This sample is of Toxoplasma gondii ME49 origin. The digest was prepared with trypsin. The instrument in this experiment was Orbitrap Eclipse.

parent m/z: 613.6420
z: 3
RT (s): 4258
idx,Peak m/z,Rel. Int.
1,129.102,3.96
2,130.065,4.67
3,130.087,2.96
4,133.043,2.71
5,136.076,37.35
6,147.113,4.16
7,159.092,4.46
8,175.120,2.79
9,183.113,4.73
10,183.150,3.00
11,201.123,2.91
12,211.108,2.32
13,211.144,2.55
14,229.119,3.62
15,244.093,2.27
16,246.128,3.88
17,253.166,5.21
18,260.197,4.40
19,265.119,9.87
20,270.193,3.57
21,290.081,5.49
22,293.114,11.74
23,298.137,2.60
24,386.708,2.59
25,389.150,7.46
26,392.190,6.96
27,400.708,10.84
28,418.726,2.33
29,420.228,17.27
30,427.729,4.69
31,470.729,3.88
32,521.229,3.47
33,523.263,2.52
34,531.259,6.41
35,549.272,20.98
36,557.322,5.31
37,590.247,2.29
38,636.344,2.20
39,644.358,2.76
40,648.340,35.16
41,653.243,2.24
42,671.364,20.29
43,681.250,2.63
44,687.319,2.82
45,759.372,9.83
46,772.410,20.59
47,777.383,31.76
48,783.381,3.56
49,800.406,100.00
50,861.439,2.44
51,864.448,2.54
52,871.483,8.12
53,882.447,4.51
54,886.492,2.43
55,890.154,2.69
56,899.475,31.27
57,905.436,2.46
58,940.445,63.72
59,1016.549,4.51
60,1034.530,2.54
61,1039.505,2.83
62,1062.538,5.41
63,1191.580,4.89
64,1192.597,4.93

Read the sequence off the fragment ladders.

In neutral form, the 3+ precursor at m/z 613.6420 has a mass of 1837.904 Da.

Stepping through the y ions from the C-terminus, beginning from water plus a proton (19.018):
y1 147.113: +128.095 = K
y2 260.197: +113.084 = L/I
y3 420.228: +160.031 = C(+57.02)
y4 549.272: +129.044 = E
y5 648.340: +99.068 = V
y6 777.383: +129.043 = E
y7 940.445: +163.062 = Y
y8 1039.505: +99.060 = V
Subtract the last y ion from the whole peptide (MH+): 799.41 = an open gap

b-ion series, N-terminus onward, starting at 1.007 (a proton):
b2 270.193: +269.186 = a gap that may be L/I + R (this step gives no order)
b4 557.322: +287.129 = a gap that may be M + R, or T + W (this step gives no order)
b5 671.364: +114.042 = N
b6 800.406: +129.042 = E
b7 899.475: +99.069 = V
b8 1062.538: +163.063 = Y
b9 1191.580: +129.042 = E

That gives <269.186><287.129>NEVYEVEC(cam)LK; these steps do not settle the rest. I and L are not distinguished.

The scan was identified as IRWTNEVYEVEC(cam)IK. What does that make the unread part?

269.186: IR, 269.185 by calculation
287.129: WT, 287.127 by calculation
Peptide mass: 1837.903 Da (calculated).

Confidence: 0.99
Ion assignments: 147.113 = y1; 260.197 = y2; 420.228 = y3; 549.272 = y4; 648.340 = y5; 777.383 = y6; 940.445 = y7; 470.729 = y7++; 1039.505 = y8; 270.193 = b2; 557.322 = b4; 671.364 = b5; 800.406 = b6; 400.708 = b6++; 899.475 = b7; 1062.538 = b8; 1191.580 = b9; 129.102 = y1-H2O; 130.087 = y1-NH3; 531.259 = y4-H2O; 759.372 = y6-H2O; 253.166 = b2-NH3; 783.381 = b6-NH3; 392.190 = b6-NH3++; 882.447 = b7-NH3; 523.263 = b8-NH3++; 772.410 = a6; 871.483 = a7; 201.123 = EV-CO internal; 211.108 = EV-H2O internal; 229.119 = EV internal; 244.093 = NE internal; 265.119 = YE-CO internal; 290.081 = EC(cam) internal; 293.114 = YE internal; 389.150 = VEC(cam) internal; 521.229 = EVYE internal; 133.043 = imm C(cam); 136.076 = imm Y; 159.092 = imm W